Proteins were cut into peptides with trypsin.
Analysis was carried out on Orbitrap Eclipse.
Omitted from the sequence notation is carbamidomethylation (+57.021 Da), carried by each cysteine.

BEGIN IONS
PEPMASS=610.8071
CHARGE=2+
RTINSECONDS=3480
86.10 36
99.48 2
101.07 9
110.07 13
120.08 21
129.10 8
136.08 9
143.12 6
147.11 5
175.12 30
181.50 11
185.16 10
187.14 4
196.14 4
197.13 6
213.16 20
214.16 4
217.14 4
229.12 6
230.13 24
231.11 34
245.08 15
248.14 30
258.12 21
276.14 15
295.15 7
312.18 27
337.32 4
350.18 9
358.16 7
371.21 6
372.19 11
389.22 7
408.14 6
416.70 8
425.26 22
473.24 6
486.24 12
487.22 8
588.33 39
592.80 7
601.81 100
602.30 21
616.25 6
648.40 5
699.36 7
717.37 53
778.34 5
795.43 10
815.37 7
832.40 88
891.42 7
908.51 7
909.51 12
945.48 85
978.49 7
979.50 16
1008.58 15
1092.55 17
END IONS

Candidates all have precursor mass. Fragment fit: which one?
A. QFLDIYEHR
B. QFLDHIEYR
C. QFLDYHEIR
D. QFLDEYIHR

Option D: QFLDEYIHR.

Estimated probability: 0.99
Explained peaks: 175.12: y1 +R | 312.18: y2 +H | 425.26: y3 +I | 588.33: y4 +Y | 717.37: y5 +E | 832.40: y6 +D | 416.70: y6++ | 945.48: y7 +L | 473.24: y7++ | 1092.55: y8 +F | 276.14: b2 +QF | 389.22: b3 +L | 295.15: y2-NH3 | 699.36: y5-H2O | 350.18: y5-H2O++ | 815.37: y6-NH3 | 258.12: b2-H2O | 371.21: b3-H2O | 372.19: b3-NH3 | 486.24: b4-H2O | 487.22: b4-NH3 | 778.34: b6-H2O | 891.42: b7-H2O | 101.07: a1 | 248.14: a2 | 601.81: p-H2O++ | 602.30: p-NH3++ | 229.12: int LD | 245.08: int DE | 358.16: int LDE | 408.14: int DEY | 86.10: immonium L/I | 110.07: immonium H | 120.08: immonium F | 136.08: immonium Y